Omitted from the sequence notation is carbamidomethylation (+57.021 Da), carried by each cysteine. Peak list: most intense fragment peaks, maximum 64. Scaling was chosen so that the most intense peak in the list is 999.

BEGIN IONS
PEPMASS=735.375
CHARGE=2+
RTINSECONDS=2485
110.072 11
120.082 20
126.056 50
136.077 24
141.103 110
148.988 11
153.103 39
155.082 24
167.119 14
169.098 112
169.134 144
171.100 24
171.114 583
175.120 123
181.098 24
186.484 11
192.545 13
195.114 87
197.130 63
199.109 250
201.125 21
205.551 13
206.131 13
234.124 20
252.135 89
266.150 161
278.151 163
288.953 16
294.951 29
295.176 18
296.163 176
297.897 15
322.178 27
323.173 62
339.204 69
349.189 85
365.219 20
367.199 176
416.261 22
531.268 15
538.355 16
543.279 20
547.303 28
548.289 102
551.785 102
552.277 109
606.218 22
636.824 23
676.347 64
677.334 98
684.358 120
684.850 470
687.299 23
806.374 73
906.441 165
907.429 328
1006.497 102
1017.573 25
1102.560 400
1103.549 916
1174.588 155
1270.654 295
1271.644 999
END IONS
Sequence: TPPAPVTEEMLQ(deam)R (very high)
Modified residues: deamidation on Q12
Elemental formula: C63H104N16O22S
Monoisotopic mass: 1468.7232 Da
Share of listed intensity explained: 77%
Taxon: Homo sapiens
Observed mass: 1468.735 Da
Peaks accounted for: 141.103 internal PA-CO; 167.119 internal PP-CO; 169.098 internal PA; 169.134 internal PV-CO; 171.114 a2+; 175.120 y1+; 181.098 b2-H2O+; 195.114 internal PP; 197.130 internal PV; 199.109 b2+; 201.125 internal VT; 266.150 internal PPA; 278.151 b3-H2O+; 296.163 b3+; 339.204 a4+; 349.189 b4-H2O+; 365.219 internal PAPV; 367.199 b4+; 531.268 y4-NH3+; 543.279 y9-H2O++; 548.289 y4+; 552.277 y9++; 676.347 y12-NH3++; 677.334 y5+; 684.850 y12++; 806.374 y6+; 907.429 y7+; 1006.497 y8+; 1103.549 y9+; 1174.588 y10+; 1271.644 y11+

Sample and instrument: The sample comes from Homo sapiens. The digestion used trypsin. Spectra were acquired by HCD fragmentation.